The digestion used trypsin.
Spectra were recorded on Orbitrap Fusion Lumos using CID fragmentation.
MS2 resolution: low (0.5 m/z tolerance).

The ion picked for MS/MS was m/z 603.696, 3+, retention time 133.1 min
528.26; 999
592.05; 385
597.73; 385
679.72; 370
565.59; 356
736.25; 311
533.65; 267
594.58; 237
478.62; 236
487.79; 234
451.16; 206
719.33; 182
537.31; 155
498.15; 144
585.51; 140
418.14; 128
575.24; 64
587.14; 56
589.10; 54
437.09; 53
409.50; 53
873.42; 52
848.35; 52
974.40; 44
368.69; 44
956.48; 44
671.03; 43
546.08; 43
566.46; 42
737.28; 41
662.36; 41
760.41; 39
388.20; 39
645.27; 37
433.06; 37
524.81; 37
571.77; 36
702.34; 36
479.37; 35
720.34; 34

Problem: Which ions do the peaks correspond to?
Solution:
451.16  y1 +K[+304.2071]
736.25  y4 +GNN
368.69  y4++
418.14  y5++ +V
433.06  b1 +[+304.2071]-Q
645.27  b3 +IV
760.41  b4 +D
873.42  b5 +L
974.40  b6 +T
487.79  b6++
537.31  b7++ +V
565.59  b8++ +G
679.72  b10++ +NN
719.33  y4-NH3
956.48  b6-H2O
478.62  b6-H2O++
528.26  b7-H2O++ or b2-H2O
597.73  prec-H2O+++
720.34  y4-NH3 13C
737.28  y4 13C

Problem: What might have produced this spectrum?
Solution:
#1 [+304.2071]-QIVDLTVGNNK[+304.2071] (99%)

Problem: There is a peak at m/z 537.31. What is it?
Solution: Peak m/z 537.31 -> b7++: the first 7 residues (QIVDLTV), charge 2+.